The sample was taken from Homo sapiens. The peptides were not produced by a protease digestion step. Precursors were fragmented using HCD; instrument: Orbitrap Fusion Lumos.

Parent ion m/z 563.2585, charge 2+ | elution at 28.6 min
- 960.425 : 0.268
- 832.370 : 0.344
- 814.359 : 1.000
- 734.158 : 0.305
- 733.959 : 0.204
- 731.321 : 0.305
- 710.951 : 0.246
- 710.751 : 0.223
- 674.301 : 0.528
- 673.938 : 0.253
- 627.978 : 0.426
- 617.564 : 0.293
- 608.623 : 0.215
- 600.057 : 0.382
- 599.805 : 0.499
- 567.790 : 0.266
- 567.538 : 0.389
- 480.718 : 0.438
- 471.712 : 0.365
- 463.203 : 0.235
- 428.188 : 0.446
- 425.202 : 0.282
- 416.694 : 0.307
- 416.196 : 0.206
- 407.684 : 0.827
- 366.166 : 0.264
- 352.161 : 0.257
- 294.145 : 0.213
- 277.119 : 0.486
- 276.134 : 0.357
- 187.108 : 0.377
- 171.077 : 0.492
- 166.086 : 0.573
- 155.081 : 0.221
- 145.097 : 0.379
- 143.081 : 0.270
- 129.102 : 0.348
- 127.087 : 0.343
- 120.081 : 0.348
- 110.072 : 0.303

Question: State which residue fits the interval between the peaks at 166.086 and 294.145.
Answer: The gap is 128.059, which matches glutamine (Q), residue mass 128.059.

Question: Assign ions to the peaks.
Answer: [(166.086, "y1"), (294.145, "y2"), (352.161, "b3"), (674.301, "b6"), (731.321, "b7"), (366.166, "b7(2+)"), (832.370, "b8"), (960.425, "b9"), (480.718, "b9(2+)"), (276.134, "y2-H2O"), (277.119, "y2-NH3"), (814.359, "b8-H2O"), (407.684, "b8-H2O(2+)"), (471.712, "b9-H2O(2+)"), (187.108, "a2"), (110.072, "immonium H"), (120.081, "immonium F")]

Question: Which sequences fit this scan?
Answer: DVHHGQGTQF
How sure: 99%

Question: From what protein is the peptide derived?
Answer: Protein deacetylase HDAC6 (HDAC6, Q9UBN7), residues 253 to 262.